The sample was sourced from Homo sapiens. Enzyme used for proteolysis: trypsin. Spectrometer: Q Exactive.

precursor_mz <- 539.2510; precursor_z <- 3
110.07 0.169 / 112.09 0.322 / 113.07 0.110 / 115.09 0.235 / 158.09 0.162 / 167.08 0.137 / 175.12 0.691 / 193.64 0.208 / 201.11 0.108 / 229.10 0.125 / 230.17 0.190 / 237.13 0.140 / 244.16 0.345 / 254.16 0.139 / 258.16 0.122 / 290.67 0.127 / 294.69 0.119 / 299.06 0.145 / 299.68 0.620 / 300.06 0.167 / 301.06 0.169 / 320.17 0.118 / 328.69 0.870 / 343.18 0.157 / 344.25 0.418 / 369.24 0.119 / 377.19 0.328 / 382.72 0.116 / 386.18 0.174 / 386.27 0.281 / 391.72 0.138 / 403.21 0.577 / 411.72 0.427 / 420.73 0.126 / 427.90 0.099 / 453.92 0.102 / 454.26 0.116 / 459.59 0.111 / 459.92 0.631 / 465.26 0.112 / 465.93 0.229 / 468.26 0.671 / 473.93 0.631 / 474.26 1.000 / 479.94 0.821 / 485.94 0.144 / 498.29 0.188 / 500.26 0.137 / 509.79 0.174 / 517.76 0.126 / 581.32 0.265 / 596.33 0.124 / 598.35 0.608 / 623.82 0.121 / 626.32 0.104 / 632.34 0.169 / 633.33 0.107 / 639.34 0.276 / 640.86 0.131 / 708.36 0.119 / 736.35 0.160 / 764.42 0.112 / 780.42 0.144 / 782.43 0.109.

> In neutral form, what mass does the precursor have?
1614.731 Da, found by subtracting 1.00728 from the m/z and multiplying the difference by 3.

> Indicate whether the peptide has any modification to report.
Yes, it has a TMT 6/10/11-plex tag on the N-terminus, phosphorylation on T3 and phosphorylation on S5.

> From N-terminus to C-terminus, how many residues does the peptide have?
Residue count: 10.

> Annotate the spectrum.
y1 175.12
y3 403.21
y5++ 328.69
b1 386.27
b1++ 193.64
b2++ 258.16
y1-NH3 158.09
y3-NH3 386.18
y5-NH3 639.34
y5-NH3++ 320.17
y7-H3PO4++ 411.72
b2-NH3 498.29
b3-H3PO4 598.35
b3-H3PO4++ 299.68
imm(R-NH3) 112.09
tag ion 230.17

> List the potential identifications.
(+229.16)-RET(+79.97)PS(+79.97)PRPMR
Reliability: 0.99

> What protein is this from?
Serine/arginine repetitive matrix protein 2 (SRRM2, Q9UQ35), residues 2736 to 2745.

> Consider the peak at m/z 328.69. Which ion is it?
That's y5++ at m/z 328.69, in other words the last 5 residues (PRPMR), charge 2+.

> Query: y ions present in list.
y1, y3 and y5.

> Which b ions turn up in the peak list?
b1 and b2.